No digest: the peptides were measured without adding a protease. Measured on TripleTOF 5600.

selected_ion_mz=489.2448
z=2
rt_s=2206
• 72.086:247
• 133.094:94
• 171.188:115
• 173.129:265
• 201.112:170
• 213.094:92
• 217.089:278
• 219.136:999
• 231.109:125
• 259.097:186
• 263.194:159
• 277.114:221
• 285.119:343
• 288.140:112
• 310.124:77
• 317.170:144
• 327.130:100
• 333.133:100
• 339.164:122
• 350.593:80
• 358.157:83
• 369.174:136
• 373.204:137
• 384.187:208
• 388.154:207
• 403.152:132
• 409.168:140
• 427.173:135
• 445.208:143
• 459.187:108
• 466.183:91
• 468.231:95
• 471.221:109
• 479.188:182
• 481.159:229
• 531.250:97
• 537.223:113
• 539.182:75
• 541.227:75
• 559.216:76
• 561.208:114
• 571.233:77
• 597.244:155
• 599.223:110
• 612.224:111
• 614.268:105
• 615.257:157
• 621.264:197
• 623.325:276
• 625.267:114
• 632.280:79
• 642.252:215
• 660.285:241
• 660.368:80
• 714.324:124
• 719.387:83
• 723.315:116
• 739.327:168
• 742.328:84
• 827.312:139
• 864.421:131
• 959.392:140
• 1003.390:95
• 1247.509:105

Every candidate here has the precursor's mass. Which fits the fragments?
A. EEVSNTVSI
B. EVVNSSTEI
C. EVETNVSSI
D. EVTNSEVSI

A
Totals of matched b and y ions: 5 for A, 0 for B, 2 for C and 3 for D.

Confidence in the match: fairly high
Peaks accounted for: 219.136: y2, 660.285: b6, 259.097: b2, 742.328: b7-NH3, 358.157: b3, 719.387: y7, 541.227: b5-H2O